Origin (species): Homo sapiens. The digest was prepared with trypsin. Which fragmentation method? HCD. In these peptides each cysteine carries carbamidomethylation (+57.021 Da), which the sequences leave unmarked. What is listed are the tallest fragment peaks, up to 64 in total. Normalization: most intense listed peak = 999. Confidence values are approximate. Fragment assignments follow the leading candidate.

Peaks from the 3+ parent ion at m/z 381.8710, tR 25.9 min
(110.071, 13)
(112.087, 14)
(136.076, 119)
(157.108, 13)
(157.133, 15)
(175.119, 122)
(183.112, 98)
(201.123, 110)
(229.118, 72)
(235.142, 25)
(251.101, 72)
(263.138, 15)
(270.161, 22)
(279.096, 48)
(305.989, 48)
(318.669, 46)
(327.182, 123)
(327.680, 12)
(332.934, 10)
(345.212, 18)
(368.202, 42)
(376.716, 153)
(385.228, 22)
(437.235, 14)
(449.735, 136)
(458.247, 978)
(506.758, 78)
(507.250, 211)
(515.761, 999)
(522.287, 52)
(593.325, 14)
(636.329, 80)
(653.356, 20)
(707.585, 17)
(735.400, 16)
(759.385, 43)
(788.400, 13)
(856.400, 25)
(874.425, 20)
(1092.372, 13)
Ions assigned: 175.119 (y(1) +R); 270.161 (y(4)(2+) +HAR); 653.356 (y(5) +N); 327.182 (y(5)(2+)); 376.716 (y(6)(2+) +V); 458.247 (y(7)(2+) +Y); 515.761 (y(8)(2+) +D); 229.118 (b(2) +LD); 157.108 (y(1)-H2O); 385.228 (y(3)-NH3); 522.287 (y(4)-NH3); 636.329 (y(5)-NH3); 318.669 (y(5)-NH3(2+)); 735.400 (y(6)-NH3); 368.202 (y(6)-NH3(2+)); 449.735 (y(7)-NH3(2+)); 506.758 (y(8)-H2O(2+)); 507.250 (y(8)-NH3(2+)); 201.123 (a(2)); 235.142 (int. YV-CO); 251.101 (int. DY-CO); 263.138 (int. YV); 279.096 (int. DY); 110.071 (Imm-H); 112.087 (Imm-R-NH3); 136.076 (Imm-Y)
Peptide: LDYVNHARR (99%)
Elemental formula: C49H78N18O14
Theoretical neutral mass: 1142.5945 Da
Precursor mass error: -2.9 ppm
Bond coverage: 6 of 8
Source protein: Snurportin-1 (SNUPN, O95149)
Location: 56-64
Organism: Homo sapiens